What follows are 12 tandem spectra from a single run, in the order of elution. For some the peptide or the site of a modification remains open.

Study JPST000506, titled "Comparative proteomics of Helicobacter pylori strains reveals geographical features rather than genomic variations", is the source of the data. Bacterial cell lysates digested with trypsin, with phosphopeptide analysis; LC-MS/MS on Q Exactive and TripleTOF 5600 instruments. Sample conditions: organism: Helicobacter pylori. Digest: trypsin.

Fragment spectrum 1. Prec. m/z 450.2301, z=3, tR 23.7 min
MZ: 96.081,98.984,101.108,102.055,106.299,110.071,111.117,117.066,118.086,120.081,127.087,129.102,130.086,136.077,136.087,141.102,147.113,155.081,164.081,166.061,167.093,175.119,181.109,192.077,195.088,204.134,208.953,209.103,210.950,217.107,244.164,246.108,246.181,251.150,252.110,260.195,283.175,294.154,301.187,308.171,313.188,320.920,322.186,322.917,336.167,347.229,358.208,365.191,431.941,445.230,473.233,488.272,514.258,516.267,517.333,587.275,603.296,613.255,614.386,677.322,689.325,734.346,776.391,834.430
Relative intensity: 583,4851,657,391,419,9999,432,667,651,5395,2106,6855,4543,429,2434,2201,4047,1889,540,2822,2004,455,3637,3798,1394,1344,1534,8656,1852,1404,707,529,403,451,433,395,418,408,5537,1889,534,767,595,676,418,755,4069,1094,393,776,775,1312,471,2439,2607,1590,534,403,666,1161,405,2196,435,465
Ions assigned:
mz,ion
147.113,y(1)
244.164,y(2)
301.187,y(3)
473.233,y(4)
587.275,y(5)
734.346,y(6)
514.258,y(9)²⁺
209.103,b(2)
322.186,b(3)
516.267,b(5)
308.171,b(6)²⁺
129.102,y(1)-H2O
130.086,y(1)-NH3
283.175,y(3)-H2O
181.109,a(2)
488.272,a(5)
127.087,int GP-CO
155.081,int GP
167.093,int GH-CO
195.088,int GH
251.150,int HL
294.154,int GHV
445.230,int HLGH
101.108,imm(K)
110.071,imm(H)
120.081,imm(F)
Sequence: AHLGHVFND(cam)GPK
P(correct): 0.65

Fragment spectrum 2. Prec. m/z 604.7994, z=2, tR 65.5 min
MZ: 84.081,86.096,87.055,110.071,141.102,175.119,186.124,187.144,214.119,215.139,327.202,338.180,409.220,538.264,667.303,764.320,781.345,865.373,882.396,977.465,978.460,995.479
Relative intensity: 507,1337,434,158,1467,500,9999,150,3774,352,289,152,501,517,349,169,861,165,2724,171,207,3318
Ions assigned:
mz,ion
175.119,y(1)
338.180,y(2)
409.220,y(3)
538.264,y(4)
667.303,y(5)
781.345,y(6)
882.396,y(7)
995.479,y(8)
214.119,b(2)
327.202,b(3)
764.320,y(6)-NH3
865.373,y(7)-NH3
977.465,y(8)-H2O
978.460,y(8)-NH3
87.055,a(1)
186.124,a(2)
187.144,int IT-CO
215.139,int IT
86.096,imm(L/I)
Sequence: (cam)-GVITNEEAYR
P(correct): 0.70

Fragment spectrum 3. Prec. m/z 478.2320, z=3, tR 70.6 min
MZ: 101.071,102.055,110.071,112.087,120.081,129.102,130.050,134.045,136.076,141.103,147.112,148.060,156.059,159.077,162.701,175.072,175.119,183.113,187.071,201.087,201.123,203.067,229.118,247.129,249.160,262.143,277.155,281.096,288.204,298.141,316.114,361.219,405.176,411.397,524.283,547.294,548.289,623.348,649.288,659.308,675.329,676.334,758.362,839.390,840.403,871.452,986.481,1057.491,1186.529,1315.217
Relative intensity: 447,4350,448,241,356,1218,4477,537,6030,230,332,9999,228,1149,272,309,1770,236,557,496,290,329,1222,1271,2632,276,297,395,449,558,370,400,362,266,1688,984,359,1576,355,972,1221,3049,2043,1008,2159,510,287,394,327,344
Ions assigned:
mz,ion
148.060,y(1)
247.129,y(2)
675.329,y(6)
659.308,b(5)
758.362,b(6)
871.452,b(7)
986.481,b(8)
130.050,y(1)-H2O
229.118,y(2)-H2O
316.114,int DAE
102.055,imm(E)
Sequence: KK(cam)DDDVIDAEVE
P(correct): 0.30
Lower-ranked matches: KKDDD(cam)VIDAEVE (prob. 0.15); KKD(cam)DDVIDAEVE (prob. 0.15); KKDD(cam)DVIDAEVE (prob. 0.15)

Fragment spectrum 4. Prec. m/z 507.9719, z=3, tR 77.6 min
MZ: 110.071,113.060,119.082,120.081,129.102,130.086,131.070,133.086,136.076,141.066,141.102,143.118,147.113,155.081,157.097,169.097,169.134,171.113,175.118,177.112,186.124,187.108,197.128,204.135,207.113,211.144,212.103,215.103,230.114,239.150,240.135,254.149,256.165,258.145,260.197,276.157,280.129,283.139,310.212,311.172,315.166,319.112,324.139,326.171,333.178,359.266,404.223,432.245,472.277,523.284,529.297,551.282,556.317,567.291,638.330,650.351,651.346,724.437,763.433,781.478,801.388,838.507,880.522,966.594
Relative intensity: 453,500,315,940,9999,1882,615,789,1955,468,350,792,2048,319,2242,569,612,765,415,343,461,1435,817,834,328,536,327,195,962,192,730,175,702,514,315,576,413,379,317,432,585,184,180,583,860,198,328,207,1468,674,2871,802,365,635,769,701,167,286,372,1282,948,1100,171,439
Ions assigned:
mz,ion
147.113,y(1)
333.178,y(2)
432.245,y(3)
529.297,y(4)
838.507,y(7)
966.594,y(8)
157.097,b(2)
256.165,b(3)
556.317,b(6)
880.522,b(9)
130.086,y(1)-NH3
315.166,y(2)-H2O
724.437,y(6)-NH3
763.433,b(8)-H2O
129.102,a(2)
143.118,int VA-CO
169.134,int PV-CO
171.113,int VA
197.128,int PV
211.144,int IP
212.103,int TQ-H2O
230.114,int TQ
310.212,int PVI
Sequence: GVVATQKPVIPVE(cam)K
P(correct): 0.70

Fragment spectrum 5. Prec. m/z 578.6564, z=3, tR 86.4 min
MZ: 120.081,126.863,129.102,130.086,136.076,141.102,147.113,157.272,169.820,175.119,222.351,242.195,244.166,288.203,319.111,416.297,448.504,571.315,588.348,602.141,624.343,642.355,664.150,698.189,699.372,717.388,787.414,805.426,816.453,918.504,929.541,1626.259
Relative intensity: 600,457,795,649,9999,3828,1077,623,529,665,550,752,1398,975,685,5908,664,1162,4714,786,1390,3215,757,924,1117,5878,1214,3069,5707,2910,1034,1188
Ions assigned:
mz,ion
147.113,y(1)
416.297,y(3)
588.348,y(5)
717.388,y(6)
816.453,y(7)
929.541,y(8)
642.355,b(5)
805.426,b(6)
918.504,b(7)
129.102,y(1)-H2O
130.086,y(1)-NH3
571.315,y(5)-NH3
699.372,y(6)-H2O
141.102,b(2)-H2O²⁺
624.343,b(5)-H2O
787.414,b(6)-H2O
136.076,imm(Y)
Sequence: (cam)-KIQQSYLVEGDLRK
P(correct): 0.65
Lower-ranked matches: K(cam)IQQSYLVEGDLRK (prob. 0.05)

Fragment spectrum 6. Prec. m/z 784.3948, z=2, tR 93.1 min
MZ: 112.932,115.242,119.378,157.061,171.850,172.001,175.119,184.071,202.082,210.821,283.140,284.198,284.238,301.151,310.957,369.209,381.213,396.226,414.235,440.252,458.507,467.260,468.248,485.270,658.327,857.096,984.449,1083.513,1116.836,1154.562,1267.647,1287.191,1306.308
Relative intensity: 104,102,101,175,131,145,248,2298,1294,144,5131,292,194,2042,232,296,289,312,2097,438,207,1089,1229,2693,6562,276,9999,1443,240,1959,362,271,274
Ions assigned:
mz,ion
175.119,y(1)
658.327,y(6)
984.449,y(9)
1083.513,y(10)
1154.562,y(11)
1267.647,y(12)
202.082,b(2)
301.151,b(3)
414.235,b(4)
485.270,b(5)
184.071,b(2)-H2O
283.140,b(3)-H2O
396.226,b(4)-H2O
467.260,b(5)-H2O
284.198,int VIA
Sequence: (cam)-GSVIAVPNDPSNQGR
P(correct): 0.60

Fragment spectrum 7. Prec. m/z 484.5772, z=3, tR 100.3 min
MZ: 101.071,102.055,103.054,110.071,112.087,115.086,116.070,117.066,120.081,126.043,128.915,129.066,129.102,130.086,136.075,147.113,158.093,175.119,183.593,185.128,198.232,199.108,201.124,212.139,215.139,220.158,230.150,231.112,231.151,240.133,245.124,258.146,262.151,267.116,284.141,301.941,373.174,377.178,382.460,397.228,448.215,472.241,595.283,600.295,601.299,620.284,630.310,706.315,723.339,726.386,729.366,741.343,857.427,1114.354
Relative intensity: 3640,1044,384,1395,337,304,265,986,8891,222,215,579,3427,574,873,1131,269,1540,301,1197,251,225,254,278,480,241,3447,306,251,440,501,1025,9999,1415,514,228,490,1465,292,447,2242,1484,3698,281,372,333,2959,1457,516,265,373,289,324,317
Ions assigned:
mz,ion
175.119,y(1)
262.151,y(2)
377.178,y(3)
448.215,y(4)
595.283,y(5)
723.339,y(6)
258.146,b(2)
630.310,b(5)
857.427,b(7)
158.093,y(1)-NH3
245.124,y(2)-NH3
706.315,y(6)-NH3
240.133,b(2)-H2O
117.066,a(1)
230.150,a(2)
373.174,int KED
472.241,int KEDV
101.071,imm(Q)
102.055,imm(E)
112.087,imm(R-NH3)
120.081,imm(F)
231.151,a(2) iso1
Sequence: (cam)-SIKEDVQFADSR
P(correct): 0.65

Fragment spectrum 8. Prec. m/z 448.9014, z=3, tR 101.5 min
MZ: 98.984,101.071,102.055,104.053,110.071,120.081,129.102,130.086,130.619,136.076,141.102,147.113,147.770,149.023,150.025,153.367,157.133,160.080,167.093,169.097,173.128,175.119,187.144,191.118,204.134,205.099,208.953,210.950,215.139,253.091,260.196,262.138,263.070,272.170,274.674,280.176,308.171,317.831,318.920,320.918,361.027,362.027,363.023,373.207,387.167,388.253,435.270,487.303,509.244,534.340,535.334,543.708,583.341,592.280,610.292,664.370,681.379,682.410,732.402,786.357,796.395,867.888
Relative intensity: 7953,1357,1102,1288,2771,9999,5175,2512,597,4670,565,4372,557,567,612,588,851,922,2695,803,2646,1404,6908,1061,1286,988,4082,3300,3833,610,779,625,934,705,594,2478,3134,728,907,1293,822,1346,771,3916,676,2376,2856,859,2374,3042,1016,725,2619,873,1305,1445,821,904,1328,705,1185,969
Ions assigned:
mz,ion
147.113,y(1)
260.196,y(2)
388.253,y(4)
664.370,y(6)
308.171,b(2)
509.244,b(4)
610.292,b(5)
129.102,y(1)-H2O
130.086,y(1)-NH3
592.280,b(5)-H2O
167.093,a(1)
280.176,a(2)
102.055,imm(E)
110.071,imm(H)
120.081,imm(F)
Sequence: (cam)-HISNTAEFGAIK
P(correct): 0.40
Lower-ranked matches: H(cam)ISNTAEFGAIK (prob. 0.35)

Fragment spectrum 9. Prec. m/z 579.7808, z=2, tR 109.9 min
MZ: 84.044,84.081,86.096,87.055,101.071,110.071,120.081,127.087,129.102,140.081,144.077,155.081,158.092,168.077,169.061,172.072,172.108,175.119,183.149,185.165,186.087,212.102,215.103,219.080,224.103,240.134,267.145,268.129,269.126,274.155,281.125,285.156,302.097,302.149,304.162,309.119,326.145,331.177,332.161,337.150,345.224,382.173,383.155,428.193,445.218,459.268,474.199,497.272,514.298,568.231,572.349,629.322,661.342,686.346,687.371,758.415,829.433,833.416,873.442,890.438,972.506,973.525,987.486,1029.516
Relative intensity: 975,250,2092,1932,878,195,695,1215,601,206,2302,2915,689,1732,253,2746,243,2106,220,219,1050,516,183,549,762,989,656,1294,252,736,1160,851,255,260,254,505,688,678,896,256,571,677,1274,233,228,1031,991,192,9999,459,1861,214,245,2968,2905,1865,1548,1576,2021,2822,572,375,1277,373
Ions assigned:
mz,ion
175.119,y(1)
304.162,y(2)
514.298,y(4)
629.322,y(5)
686.346,y(6)
833.416,y(7)
890.438,y(8)
987.486,y(9)
172.072,b(2)
269.126,b(3)
326.145,b(4)
158.092,y(1)-NH3
497.272,y(4)-NH3
87.055,a(1)
144.077,a(2)
127.087,int GP-CO
155.081,int GP
212.102,int GPG
302.149,int PGF
474.199,int PGFGD
84.044,imm(E-H2O)
86.096,imm(L/I)
120.081,imm(F)
Sequence: (cam)-GGPGFGDPIER
P(correct): 0.75

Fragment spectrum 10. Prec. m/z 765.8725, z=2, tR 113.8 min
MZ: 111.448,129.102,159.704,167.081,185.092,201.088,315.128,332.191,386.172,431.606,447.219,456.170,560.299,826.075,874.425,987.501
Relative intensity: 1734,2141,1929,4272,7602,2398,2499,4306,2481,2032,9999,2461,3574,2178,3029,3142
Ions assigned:
mz,ion
332.191,y(3)
447.219,y(4)
560.299,y(5)
874.425,y(8)
987.501,y(9)
129.102,y(1)-H2O
456.170,b(5)-NH3
201.088,int AE
315.128,int AEN
Sequence: ASAENALNEAIN(deam)NAK
P(correct): 0.85
Chemical formula: C62H103N19O26
Bonds covered: 5 of 14

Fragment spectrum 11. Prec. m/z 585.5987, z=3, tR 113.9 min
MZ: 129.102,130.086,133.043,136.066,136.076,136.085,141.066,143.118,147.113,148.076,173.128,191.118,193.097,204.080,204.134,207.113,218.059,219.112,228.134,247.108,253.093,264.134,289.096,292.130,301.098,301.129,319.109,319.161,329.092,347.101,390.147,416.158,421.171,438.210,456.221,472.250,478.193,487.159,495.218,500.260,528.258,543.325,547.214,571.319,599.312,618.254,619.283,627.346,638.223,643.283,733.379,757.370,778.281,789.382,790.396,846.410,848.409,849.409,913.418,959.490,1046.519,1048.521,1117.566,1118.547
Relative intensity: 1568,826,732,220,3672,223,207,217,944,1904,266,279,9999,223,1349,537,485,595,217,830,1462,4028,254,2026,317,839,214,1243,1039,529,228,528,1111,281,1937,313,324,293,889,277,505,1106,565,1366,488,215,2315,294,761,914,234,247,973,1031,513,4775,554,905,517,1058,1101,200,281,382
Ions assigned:
mz,ion
147.113,y(1)
204.134,y(2)
319.161,y(3)
456.221,y(4)
619.283,y(5)
789.382,y(7)
846.410,y(8)
959.490,y(9)
1046.519,y(10)
1117.566,y(11)
292.130,b(2)
421.171,b(3)
478.193,b(4)
638.223,b(5)
129.102,y(1)-H2O
130.086,y(1)-NH3
438.210,y(4)-H2O
778.281,b(7)-H2O
193.097,a(1)
264.134,a(2)
218.059,int GC(cam)
228.134,int LGG
253.093,int HD
289.096,int GC(cam)A
301.098,int C(cam)AS-H2O
301.129,int YH
319.109,int C(cam)AS
329.092,int EGC(cam)-H2O
347.101,int EGC(cam)
416.158,int YHD
133.043,imm(C(cam))
136.076,imm(Y)
Sequence: (cam)-YAEGC(cam)ASLGGIYHDGK
P(correct): 0.70

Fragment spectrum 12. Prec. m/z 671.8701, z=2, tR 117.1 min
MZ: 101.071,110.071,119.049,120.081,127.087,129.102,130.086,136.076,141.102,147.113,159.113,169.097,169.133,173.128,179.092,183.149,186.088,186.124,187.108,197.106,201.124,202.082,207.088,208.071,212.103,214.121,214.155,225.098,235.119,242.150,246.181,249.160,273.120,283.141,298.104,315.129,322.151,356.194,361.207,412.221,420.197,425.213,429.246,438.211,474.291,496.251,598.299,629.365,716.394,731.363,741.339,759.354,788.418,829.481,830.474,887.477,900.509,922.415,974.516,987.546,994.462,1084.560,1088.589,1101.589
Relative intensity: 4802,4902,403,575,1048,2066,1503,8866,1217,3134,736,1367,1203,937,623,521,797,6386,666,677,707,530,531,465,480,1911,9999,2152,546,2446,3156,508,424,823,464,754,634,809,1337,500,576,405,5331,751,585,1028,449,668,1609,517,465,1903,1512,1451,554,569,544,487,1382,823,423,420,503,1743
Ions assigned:
mz,ion
147.113,y(1)
429.246,y(4)
629.365,y(6)
716.394,y(7)
829.481,y(8)
900.509,y(9)
987.546,y(10)
1101.589,y(11)
242.150,b(2)
356.194,b(3)
129.102,y(1)-H2O
130.086,y(1)-NH3
201.124,y(2)-NH3
412.221,y(4)-NH3
1084.560,y(11)-NH3
425.213,b(4)-H2O
496.251,b(5)-H2O
101.071,a(1)
214.155,a(2)
273.120,int NSA
283.141,int PNA
Sequence: (cam)-AINSAISSLPNAK
P(correct): 0.65